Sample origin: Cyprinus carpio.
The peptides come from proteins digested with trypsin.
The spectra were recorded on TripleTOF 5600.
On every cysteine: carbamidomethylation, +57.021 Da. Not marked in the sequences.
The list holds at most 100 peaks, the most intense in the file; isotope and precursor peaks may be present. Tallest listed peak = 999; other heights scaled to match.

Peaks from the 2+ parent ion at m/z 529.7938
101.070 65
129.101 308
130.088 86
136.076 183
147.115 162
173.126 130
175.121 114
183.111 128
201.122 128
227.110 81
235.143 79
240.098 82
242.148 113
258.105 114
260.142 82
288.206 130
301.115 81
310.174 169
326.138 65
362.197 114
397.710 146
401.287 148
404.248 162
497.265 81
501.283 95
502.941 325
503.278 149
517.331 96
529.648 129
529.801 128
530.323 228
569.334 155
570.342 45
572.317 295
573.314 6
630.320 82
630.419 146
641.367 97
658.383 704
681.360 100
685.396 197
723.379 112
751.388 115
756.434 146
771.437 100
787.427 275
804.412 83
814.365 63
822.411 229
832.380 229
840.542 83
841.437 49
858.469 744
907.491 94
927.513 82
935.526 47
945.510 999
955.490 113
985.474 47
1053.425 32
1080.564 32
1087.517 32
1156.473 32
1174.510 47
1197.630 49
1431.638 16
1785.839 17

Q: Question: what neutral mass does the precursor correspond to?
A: 1057.573 Da, the result of (m/z minus 1.00728) times 2.

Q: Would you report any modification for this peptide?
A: The answer is no.

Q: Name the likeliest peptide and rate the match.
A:
* LSAEQELIR	confident, 99%

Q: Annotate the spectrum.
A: 175.121 (y1), 288.206 (y2), 401.287 (y3), 658.383 (y5), 787.427 (y6), 858.469 (y7), 945.510 (y8), 201.122 (b2), 641.367 (y5-NH3), 841.437 (y7-NH3), 183.111 (b2-H2O), 173.126 (a2), 101.070 (Q immonium)

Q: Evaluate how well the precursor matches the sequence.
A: Theory gives m/z 529.7957; the error is then -3.5 ppm.

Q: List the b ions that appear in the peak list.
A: b2.

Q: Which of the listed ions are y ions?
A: y1, y2, y3, y5, y6, y7 and y8.

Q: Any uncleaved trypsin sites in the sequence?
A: No, none.